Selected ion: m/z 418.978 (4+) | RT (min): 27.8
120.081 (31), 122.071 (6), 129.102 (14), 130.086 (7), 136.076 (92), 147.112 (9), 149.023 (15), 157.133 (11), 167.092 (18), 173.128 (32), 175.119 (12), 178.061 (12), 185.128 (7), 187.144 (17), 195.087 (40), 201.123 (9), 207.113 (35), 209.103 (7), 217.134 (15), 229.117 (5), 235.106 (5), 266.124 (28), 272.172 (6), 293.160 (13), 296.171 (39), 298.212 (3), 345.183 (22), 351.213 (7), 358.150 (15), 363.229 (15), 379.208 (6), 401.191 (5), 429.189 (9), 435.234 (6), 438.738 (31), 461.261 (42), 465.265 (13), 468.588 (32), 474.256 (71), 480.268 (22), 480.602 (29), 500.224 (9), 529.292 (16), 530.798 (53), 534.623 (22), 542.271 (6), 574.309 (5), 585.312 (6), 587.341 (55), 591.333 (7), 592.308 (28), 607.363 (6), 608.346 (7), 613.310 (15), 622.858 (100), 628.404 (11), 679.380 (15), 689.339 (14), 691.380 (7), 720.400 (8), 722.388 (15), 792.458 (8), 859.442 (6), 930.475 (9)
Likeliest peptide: AYGHAIIAGIDRYPR
Confidence in the match: 0.99
PTMs: none | Monoisotopic mass: 1671.8845 Da | Explained intensity: 69% | Cleavages seen: 12 of 14 | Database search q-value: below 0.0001 | From protein: 60S ribosomal protein L27 (NEZAVI_LOCUS5733, A0A9P0H4Z8) | Location: 37-51 | Taxon: Nezara viridula | Observed mass: 1671.883 Da | Order not fixed by the main ion series: G9-D11
Explained peaks: y1+ at 175.119, y2+ at 272.172, y3+ at 435.234, y4+ at 591.333, y4++ at 296.171, y7++ at 438.738, y8++ at 474.256, y9++ at 530.798, y10++ at 587.341, y11++ at 622.858, y12+++ at 461.261, y13+++ at 480.268, y14+++ at 534.623, b2+ at 235.106, b4+ at 429.189, b5+ at 500.224, b6+ at 613.310, y4-NH3+ at 574.309, y5-NH3+ at 689.339, y7-NH3+ at 859.442, y8-NH3+ at 930.475, a2+ at 207.113, a4+ at 401.191, a6+ at 585.312, internal AI-CO at 157.133, internal GH-CO at 167.092, internal AI at 185.128, internal GH at 195.087, internal ID-CO at 201.123, internal HA at 209.103, internal ID at 229.117, internal GHA at 266.124, internal AII at 298.212, internal YGH at 358.150, internal GHAI at 379.208, immonium Y at 136.076, y13+++ 13C at 480.602

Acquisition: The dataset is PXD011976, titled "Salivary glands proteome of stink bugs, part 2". The sample material stems from Nezara viridula. Proteins were digested with trypsin. MS/MS acquired on Q Exactive Plus.